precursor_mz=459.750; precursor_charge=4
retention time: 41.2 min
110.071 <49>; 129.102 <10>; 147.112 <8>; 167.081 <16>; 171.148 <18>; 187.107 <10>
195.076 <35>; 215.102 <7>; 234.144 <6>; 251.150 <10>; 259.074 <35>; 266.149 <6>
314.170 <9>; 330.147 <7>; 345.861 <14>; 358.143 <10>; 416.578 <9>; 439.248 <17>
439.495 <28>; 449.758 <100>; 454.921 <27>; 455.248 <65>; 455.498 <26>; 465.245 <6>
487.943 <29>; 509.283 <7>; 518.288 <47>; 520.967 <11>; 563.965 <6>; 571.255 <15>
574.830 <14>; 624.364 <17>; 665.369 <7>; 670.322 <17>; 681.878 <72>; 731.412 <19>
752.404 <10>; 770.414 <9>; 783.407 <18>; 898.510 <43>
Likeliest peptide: QM[Oxidation]VVDVLHPTRPNVSK
How sure: 0.99
Also possible: none close
Molecular formula: C79H134N24O24S | Calculated mass: 1834.9724 Da | Order not shown by the fragments: Q1-M2, P9-V14
Explained peaks:
110.071 <49> imm H; 129.102 <10> y1-18; 147.112 <8> y1; 167.081 <16> unknown; 171.148 <18> unknown; 187.107 <10> int(VS)
195.076 <35> unknown; 215.102 <7> int(VD); 234.144 <6> y2; 251.150 <10> int(LH); 259.074 <35> b2-17; 266.149 <6> unknown
314.170 <9> int(VVD); 330.147 <7> unknown; 345.861 <14> y9(3+); 358.143 <10> b3-17; 416.578 <9> y11(3+); 439.248 <17> unknown
439.495 <28> unknown; 449.758 <100> y8(2+); 454.921 <27> y12(3+); 455.248 <65> prec-18(4+); 455.498 <26> prec-17(4+); 465.245 <6> int(DVLH)
487.943 <29> y13(3+); 509.283 <7> y9-18(2+); 518.288 <47> y9(2+); 520.967 <11> y14(3+); 563.965 <6> b15(3+); 571.255 <15> b5-18
574.830 <14> y10(2+); 624.364 <17> y11(2+); 665.369 <7> int(PTRPNV); 670.322 <17> b6-18; 681.878 <72> y12(2+); 731.412 <19> y13(2+)
752.404 <10> unknown; 770.414 <9> unknown; 783.407 <18> b7-18; 898.510 <43> y8

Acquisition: Species in the dataset: Yarrowia lipolytica and Rhodotorula toruloides. Sample details: strain: IFO0880; material: cells; method: label-free data-dependent acquisition, Orbitrap Fusion Lumos. Digestion: trypsin. MS/MS fragmentation: HCD.